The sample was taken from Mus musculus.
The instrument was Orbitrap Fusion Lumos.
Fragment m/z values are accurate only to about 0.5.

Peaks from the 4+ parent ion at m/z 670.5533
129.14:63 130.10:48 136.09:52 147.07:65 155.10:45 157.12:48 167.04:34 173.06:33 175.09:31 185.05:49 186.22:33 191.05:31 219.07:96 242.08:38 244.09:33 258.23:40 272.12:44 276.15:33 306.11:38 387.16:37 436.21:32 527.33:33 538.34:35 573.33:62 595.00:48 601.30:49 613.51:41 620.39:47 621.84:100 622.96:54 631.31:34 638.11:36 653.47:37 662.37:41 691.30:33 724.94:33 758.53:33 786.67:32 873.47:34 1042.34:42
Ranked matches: not identified
Measured neutral mass: 2678.184 Da